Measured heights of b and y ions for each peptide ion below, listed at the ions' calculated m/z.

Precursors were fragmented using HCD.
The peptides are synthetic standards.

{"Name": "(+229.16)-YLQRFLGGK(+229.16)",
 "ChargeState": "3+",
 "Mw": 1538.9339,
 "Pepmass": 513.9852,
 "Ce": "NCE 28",
 "mz": [376.276,393.234,395.742,433.297,469.276,490.319,506.318,517.819,525.819,574.361,603.403,750.471],
 "intensity": [6,12,60,13,8,100,18,8,11,15,29,20],
 "assignment": ["y1","b1","b4++","y2","b5++","y3","b2","y7++","b6++","y8++","y4","y5"]}

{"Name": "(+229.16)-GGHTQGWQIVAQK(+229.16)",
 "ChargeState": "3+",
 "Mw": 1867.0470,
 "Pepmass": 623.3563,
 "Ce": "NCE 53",
 "mz": [241.140,287.192,291.664,344.213,355.693,376.276,384.204,458.295,477.243,481.272,504.334,541.272,575.371,582.320,674.440,710.378,767.400,787.524,953.479],
 "intensity": [55,22,30,100,15,54,32,1,3,76,18,2,27,18,10,14,12,1,1],
 "assignment": ["b3++","b1","b4++","b2","b5++","y1","b6++","y6++","b7++","b3","y2","b8++","y3","b4","y4","b5","b6","y5","b7"]}

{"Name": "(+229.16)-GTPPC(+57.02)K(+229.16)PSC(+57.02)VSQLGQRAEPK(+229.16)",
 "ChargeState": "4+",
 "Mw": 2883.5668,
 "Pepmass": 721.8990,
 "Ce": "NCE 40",
 "mz": [237.168,287.192,376.276,388.239,473.328,507.798,550.320,602.371,628.370,642.363,671.886,673.408,715.073,721.420,738.063,742.376,771.912,800.768,801.435,815.428,833.119,844.951,879.458,893.478,964.510,1099.633,1629.849,1785.948],
 "intensity": [7,24,49,60,100,4,53,11,4,13,13,24,9,31,7,11,11,13,13,16,38,9,18,49,11,7,7,7],
 "assignment": ["y2++","b1","y1","b2","y2","y7++","b6++","y3","y9++","b8++","y10++","y4","y15+++","y11++","b16+++","b5","b10++","y17+++","y12++","b11++","y18+++","y13++","b12++","y14++","b14++","b6","b11","y14"]}

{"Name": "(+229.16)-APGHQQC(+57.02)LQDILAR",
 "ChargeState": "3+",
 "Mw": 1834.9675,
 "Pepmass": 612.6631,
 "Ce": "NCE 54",
 "mz": [175.119,246.156,296.674,301.207,359.240,360.703,398.260,424.732,455.282,472.324,587.351,592.340,715.410,720.399,828.494,988.524],
 "intensity": [37,8,8,81,7,14,18,3,100,21,4,16,3,2,1,1],
 "assignment": ["y1","y2","b4++","b1","y3","b5++","b2","b6++","b3","y4","y5","b4","y6","b5","y7","y8"]}

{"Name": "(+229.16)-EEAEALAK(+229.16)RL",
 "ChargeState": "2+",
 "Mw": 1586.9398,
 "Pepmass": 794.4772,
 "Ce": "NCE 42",
 "mz": [288.203,359.213,450.813,488.255,550.853,559.292,615.374,645.461,650.879,688.335,728.930,759.372,829.582,872.456,900.619,943.493,1029.662,1100.699,1229.741,1300.751],
 "intensity": [14,100,13,91,12,37,10,9,16,77,27,73,15,48,47,27,11,35,30,18],
 "assignment": ["y2","b1","y6++","b2","y8++","b3","y9++","y3","b8++","b4","b9++","b5","y5","b6","y6","b7","y7","y8","y9","b8"]}

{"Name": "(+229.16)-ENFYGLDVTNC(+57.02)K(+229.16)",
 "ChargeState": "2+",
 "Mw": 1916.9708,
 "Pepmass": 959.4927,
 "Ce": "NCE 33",
 "mz": [359.213,376.276,473.256,536.306,620.324,650.349,751.397,783.387,840.409,850.465,953.493,965.492,1068.520,1078.576,1135.598,1167.588,1268.636,1298.661,1382.679,1445.730,1542.710,1559.773],
 "intensity": [100,62,90,55,92,53,63,58,41,82,29,42,76,13,47,15,8,21,5,6,4,5],
 "assignment": ["b1","y1","b2","y2","b3","y3","y4","b4","b5","y5","b6","y6","b7","y7","y8","b8","b9","y9","b10","y10","b11","y11"]}

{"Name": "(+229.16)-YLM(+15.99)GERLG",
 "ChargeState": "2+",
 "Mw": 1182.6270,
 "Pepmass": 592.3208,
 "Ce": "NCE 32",
 "mz": [189.123,345.224,393.234,498.263,506.318,531.289,554.805,653.353,678.324,710.374,791.408,839.417],
 "intensity": [38,71,77,100,58,36,23,45,13,17,23,32],
 "assignment": ["y2","y3","b1","b6++","b2","y5","b7++","b3","y6","b4","y7","b5"]}

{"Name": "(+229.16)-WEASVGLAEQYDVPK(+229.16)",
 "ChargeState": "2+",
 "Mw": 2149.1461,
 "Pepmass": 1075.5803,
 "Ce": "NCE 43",
 "mz": [376.276,416.250,473.328,545.292,572.397,616.329,687.424,703.361,802.430,803.438,850.487,859.451,972.535,1043.572,1172.615,1300.673,1578.764],
 "intensity": [29,26,100,43,14,27,3,36,10,2,2,31,11,6,4,1,2],
 "assignment": ["y1","b1","y2","b2","y3","b3","y4","b4","b5","y13++","y5","b6","b7","b8","b9","b10","b12"]}

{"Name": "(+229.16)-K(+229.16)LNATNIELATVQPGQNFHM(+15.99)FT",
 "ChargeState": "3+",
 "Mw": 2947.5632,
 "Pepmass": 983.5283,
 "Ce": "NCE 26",
 "mz": [407.781,414.169,443.300,493.824,547.740,550.845,551.228,587.428,607.387,611.769,661.303,671.908,698.297,700.512,711.827,728.450,747.346,763.969,812.340,814.493,864.027,928.056,940.398,986.640,997.420,1032.496,1069.123,1094.472,1100.683,1126.144,1199.678,1213.767,1222.531,1321.599,1342.809,1422.647,1455.894,1493.684,1526.931,1606.768,1627.978,1727.047],
 "intensity": [2,2,2,5,13,17,10,1,32,5,1,73,4,1,2,81,2,100,6,68,26,81,1,1,5,2,2,65,2,1,2,2,10,5,3,6,2,3,2,1,1,1],
 "assignment": ["b3++","y3","b4++","b5++","y9++","b6++","y4","b1","b7++","y10++","y11++","b8++","y5","b2","y12++","b9++","y13++","b10++","y6","b11++","b12++","b13++","y7","b5","y8","y18++","b16++","y9","b6","b17++","b18++","b7","y10","y11","b8","y12","b9","y13","b10","y14","b11","b12"]}

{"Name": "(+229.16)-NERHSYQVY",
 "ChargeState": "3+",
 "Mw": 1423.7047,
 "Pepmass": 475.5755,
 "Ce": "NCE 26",
 "mz": [182.081,281.150,383.712,427.228,508.759,572.788,622.323],
 "intensity": [15,3,1,3,20,100,33],
 "assignment": ["y1","y2","b4++","b5++","b6++","b7++","b8++"]}

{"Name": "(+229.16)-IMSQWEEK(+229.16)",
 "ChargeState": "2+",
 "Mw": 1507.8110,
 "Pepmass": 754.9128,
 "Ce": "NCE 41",
 "mz": [343.254,376.276,474.295,505.318,561.327,634.361,689.385,820.440,875.465,948.499,1004.507,1035.531,1133.550,1166.571],
 "intensity": [100,55,45,40,35,26,41,26,13,3,14,9,4,7],
 "assignment": ["b1","y1","b2","y2","b3","y3","b4","y4","b5","y5","b6","y6","b7","y7"]}